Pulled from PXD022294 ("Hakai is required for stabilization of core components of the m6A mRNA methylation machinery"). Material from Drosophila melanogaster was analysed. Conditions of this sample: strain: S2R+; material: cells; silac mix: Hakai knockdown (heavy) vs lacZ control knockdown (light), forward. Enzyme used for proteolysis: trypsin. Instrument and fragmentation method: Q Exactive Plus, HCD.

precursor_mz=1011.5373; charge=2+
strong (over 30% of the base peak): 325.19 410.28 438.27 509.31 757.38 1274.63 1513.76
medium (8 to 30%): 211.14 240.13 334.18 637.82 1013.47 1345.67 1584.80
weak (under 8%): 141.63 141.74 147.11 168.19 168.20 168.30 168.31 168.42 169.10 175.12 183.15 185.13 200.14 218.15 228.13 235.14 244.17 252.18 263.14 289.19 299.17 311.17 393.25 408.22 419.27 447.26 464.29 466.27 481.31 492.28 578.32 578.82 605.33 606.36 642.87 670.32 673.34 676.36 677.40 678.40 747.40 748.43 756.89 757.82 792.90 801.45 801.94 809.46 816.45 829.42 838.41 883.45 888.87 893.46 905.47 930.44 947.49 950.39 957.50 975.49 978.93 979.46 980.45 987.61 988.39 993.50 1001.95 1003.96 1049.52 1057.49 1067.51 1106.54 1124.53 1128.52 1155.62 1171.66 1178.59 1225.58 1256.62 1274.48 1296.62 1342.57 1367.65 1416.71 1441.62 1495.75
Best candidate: (+26.02)-IANLAPAAPAGGSSAAASASAAAK (confidence 90%)
Modified residues: an acetaldehyde adduct on the N-terminus; Error: +2.9 ppm; Matched intensity: 81%; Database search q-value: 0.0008
Ion assignments: {"147.11": "y1", "218.15": "y2", "289.19": "y3", "447.26": "y5", "605.33": "y7", "676.36": "y8", "747.40": "y9", "905.47": "y11", "1049.52": "y13", "1106.54": "y14", "1274.63": "y16", "637.82": "y16²⁺", "1345.67": "y17", "673.34": "y17²⁺", "1416.71": "y18", "1513.76": "y19", "757.38": "y19²⁺", "1584.80": "y20", "792.90": "y20²⁺", "211.14": "b2", "325.19": "b3", "438.27": "b4", "509.31": "b5", "606.36": "b6", "677.40": "b7", "748.43": "b8", "200.14": "y2-H2O", "1256.62": "y16-H2O", "1495.75": "y19-H2O", "492.28": "b5-NH3", "183.15": "a2", "410.28": "a4", "481.31": "a5", "169.10": "internal AP", "185.13": "internal LA", "228.13": "internal NL", "240.13": "internal APA", "299.17": "internal ANL", "311.17": "internal APAA", "408.22": "internal PAAPA"}